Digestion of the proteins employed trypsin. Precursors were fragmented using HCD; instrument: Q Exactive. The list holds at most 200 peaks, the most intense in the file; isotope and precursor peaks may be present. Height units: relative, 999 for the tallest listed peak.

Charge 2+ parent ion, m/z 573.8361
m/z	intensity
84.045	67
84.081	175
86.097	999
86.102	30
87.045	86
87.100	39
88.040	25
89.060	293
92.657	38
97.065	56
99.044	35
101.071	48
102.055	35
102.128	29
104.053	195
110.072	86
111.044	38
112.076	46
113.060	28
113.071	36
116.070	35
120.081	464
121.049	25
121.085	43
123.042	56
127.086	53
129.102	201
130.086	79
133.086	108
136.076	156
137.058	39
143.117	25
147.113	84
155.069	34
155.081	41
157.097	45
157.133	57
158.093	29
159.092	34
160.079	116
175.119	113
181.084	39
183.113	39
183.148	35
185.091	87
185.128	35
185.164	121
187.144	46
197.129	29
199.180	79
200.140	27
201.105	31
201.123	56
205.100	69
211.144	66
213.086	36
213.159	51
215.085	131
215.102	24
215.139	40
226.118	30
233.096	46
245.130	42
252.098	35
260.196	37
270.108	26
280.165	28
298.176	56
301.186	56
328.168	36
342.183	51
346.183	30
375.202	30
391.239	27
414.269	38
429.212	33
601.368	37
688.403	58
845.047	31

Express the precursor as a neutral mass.
The expression (m/z − 1.00728) × 2 evaluates to 1145.658 Da.

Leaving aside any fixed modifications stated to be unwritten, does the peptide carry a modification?
No modifications to list.

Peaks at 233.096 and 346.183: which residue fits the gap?
That is a gap of 113.087, so it matches leucine or isoleucine (L/I) (residue mass 113.084).

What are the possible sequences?
MTLISPLMLK, near certain

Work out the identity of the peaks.
147.113 → y1+
260.196 → y2+
391.239 → y3+
601.368 → y5+
301.186 → y5++
688.403 → y6+
233.096 → b2+
346.183 → b3+
129.102 → y1-H2O+
130.086 → y1-NH3+
215.085 → b2-H2O+
328.168 → b3-H2O+
205.100 → a2+
280.165 → int ISP-H2O
298.176 → int ISP
342.183 → int PLM
429.212 → int SPLM
84.081 → immonium K-NH3
86.097 → immonium L/I
104.053 → immonium M
87.100 → immonium L/I isotope

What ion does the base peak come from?
The peak at m/z 86.097 belongs to immonium L/I, i.e. the immonium ion of leucine or isoleucine.

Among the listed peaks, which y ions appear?
y1, y2, y3, y5 and y6.